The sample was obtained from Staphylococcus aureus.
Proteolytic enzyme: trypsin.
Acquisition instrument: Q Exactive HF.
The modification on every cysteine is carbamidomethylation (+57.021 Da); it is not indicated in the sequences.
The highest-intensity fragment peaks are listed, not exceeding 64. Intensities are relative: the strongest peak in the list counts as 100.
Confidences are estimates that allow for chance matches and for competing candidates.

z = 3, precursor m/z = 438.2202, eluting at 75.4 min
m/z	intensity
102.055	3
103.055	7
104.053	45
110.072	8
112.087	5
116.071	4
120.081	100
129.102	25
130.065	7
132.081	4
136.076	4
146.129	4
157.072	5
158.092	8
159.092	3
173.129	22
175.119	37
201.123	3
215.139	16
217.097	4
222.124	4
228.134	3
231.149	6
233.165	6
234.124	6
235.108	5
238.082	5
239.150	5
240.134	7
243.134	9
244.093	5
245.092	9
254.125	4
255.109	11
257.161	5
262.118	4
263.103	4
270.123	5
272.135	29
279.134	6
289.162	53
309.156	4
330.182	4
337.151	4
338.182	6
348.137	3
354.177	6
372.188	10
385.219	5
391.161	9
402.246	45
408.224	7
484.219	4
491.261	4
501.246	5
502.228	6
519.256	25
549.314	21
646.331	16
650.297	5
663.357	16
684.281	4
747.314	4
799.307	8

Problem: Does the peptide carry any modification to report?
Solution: No, there is none to report.

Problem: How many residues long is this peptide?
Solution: 10 residues.

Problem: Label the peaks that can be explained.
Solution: 104.053 M immonium, 112.087 R-NH3 immonium, 120.081 b2-H2O(2+), 158.092 y1-NH3, 175.119 y1, 228.134 internal LN, 234.124 internal NF-CO, 235.108 internal DF-CO, 239.150 b2-H2O, 240.134 b2-NH3, 244.093 internal QD, 257.161 b2, 262.118 internal NF, 263.103 internal DF, 272.135 y2-NH3, 289.162 y2, 354.177 b3-H2O, 372.188 b3, 385.219 y3-NH3, 391.161 internal QDF, 402.246 y3, 491.261 a4, 501.246 b4-H2O, 502.228 b4-NH3, 519.256 b4, 549.314 y4, 646.331 y5-NH3, 650.297 b5, 663.357 y5, 747.314 b6-NH3

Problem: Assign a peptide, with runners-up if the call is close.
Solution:
1) KQDFMNFLNR, probability 99%

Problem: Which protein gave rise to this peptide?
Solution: Small integral membrane protein-protein (SAMEA2078260_00004, A0A6H3V271), residues 68 to 77; it is shared, with other genes numbering 6.

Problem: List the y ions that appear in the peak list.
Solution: y1, y2, y3, y4 and y5.

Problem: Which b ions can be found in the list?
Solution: b2, b3, b4 and b5.

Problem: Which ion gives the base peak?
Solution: The annotation at m/z 120.081 is b2-H2O(2+), which stands for the first 2 residues (KQ), charge 2+ after loss of water.